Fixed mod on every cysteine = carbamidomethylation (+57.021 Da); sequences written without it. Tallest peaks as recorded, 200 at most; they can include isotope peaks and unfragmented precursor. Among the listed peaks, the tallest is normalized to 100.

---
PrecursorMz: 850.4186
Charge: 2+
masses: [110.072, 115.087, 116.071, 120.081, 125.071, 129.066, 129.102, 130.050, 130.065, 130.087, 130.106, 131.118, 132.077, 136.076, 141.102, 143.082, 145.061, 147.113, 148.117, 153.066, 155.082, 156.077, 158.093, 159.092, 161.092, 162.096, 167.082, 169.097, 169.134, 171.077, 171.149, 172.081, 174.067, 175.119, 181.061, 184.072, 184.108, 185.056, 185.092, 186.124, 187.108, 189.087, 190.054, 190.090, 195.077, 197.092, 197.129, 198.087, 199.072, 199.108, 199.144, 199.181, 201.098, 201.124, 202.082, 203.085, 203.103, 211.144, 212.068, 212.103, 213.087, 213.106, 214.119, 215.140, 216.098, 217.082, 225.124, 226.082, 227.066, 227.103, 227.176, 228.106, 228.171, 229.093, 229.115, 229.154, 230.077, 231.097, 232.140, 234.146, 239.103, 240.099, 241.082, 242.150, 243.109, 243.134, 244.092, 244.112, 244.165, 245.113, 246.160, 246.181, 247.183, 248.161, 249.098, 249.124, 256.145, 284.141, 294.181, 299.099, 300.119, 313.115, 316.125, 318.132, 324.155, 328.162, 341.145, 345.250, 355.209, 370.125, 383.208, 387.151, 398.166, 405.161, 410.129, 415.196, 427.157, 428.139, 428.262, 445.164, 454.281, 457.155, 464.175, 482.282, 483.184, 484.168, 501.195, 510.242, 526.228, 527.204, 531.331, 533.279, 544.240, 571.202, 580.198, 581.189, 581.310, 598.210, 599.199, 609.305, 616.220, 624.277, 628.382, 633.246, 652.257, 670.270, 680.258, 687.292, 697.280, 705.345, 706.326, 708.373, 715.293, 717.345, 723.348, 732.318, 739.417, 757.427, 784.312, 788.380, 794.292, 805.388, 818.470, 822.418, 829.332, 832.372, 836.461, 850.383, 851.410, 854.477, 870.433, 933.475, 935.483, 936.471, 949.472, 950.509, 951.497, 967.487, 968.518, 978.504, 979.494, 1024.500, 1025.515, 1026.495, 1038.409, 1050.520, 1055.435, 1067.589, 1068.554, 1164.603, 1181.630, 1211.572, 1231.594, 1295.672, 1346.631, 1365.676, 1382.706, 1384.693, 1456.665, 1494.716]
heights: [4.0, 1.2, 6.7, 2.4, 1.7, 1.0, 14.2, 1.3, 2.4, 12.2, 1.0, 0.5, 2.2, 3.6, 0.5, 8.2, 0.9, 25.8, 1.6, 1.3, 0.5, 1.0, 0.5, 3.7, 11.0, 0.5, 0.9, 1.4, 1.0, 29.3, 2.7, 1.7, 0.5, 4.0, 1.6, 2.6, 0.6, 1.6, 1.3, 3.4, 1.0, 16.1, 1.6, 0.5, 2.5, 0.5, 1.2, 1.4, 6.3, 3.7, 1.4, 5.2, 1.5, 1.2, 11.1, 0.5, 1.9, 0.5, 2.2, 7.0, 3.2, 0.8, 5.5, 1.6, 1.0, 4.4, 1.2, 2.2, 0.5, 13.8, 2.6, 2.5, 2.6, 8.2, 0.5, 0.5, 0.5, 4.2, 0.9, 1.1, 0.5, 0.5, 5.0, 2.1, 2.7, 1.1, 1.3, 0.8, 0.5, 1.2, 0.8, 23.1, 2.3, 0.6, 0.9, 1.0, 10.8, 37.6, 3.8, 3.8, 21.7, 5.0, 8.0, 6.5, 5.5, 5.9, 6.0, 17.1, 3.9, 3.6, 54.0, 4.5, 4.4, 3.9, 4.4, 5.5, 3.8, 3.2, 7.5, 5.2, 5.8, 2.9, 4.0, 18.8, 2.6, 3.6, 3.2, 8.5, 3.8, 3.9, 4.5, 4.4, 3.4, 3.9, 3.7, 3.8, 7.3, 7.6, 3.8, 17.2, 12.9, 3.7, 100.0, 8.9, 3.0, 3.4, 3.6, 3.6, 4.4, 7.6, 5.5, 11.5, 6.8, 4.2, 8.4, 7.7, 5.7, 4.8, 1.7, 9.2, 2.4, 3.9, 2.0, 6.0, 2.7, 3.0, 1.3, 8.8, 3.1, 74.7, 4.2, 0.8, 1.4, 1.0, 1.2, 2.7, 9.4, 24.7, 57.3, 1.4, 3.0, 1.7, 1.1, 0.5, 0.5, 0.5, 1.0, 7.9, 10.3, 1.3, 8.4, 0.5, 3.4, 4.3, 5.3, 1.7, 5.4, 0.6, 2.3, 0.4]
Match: STESNNVNPEPWVVK (secure, 99%)
Elemental formula: C74H114N20O26; Monoisotopic mass: 1698.8213 Da; Precursor mass error: +0.8 ppm; Share of listed intensity explained: 66%; From protein: Ubiquitin carboxyl-terminal hydrolase (LOC118272802, A0A2H1W393)
Fragment annotation:
y1-H2O+	129.102
y1-NH3+	130.087
y1+	147.113
y1+ isotope	148.117
imm. W	159.092
a2+	161.092
a2+ isotope	162.096
b2-H2O+	171.077
VV-CO internal	171.149
b2-H2O+ isotope	172.081
SN-H2O internal	184.072
NP-CO internal	184.108
NV-CO internal	186.124
b2+	189.087
b2+ isotope	190.090
ES-H2O internal	199.072
PE-CO internal	199.108
VV internal	199.144
NN-CO internal	201.098
SN internal	202.082
SN internal isotope	203.085
TE-CO internal	203.103
NP internal	212.103
TE-H2O internal	213.087
NP internal isotope	213.106
NV internal	214.119
ES internal	217.082
PE internal	227.103
PE internal isotope	228.106
y2-H2O+	228.171
NN internal	229.093
y2-NH3+	229.154
TE internal	231.097
y2+	246.181
y2+ isotope	247.183
PW-CO internal	256.145
PW internal	284.141
b3-H2O+	300.119
SNN internal	316.125
b3+	318.132
PEP internal	324.155
NNV internal	328.162
NPE internal	341.145
y3+	345.250
PWV internal	383.208
b4-H2O+	387.151
b4+	405.161
SNNV internal	415.196
b5-H2O+	501.195
y4+	531.331
PEPWV internal	609.305
b6-NH3+	616.220
y5+	628.382
b6+	633.246
PEPWVV internal	708.373
b7-NH3+	715.293
b7+	732.318
y6-H2O+	739.417
y6+	757.427
b8-NH3+	829.332
y7-H2O+	836.461
y7+	854.477
y8-H2O+	950.509
y8-NH3+	951.497
y8+	968.518
b10-NH3+	1055.435
y9+	1067.589
y10-NH3+	1164.603
y10+	1181.630
y11+	1295.672
y12-NH3+	1365.676
y12+	1382.706
y13-NH3+	1494.716

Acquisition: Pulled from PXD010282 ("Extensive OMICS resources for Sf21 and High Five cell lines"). The study covers Spodoptera frugiperda and Trichoplusia ni. Sample conditions: strain: Sf21; material: cells; extract: tryptic peptides, high pH reversed-phase prefractionated; method: MaxQuant Andromeda peak list, HCD FTMS. Protein cleavage by trypsin. Where isotope peaks gave a fragment's charge, it was converted to its singly charged m/z.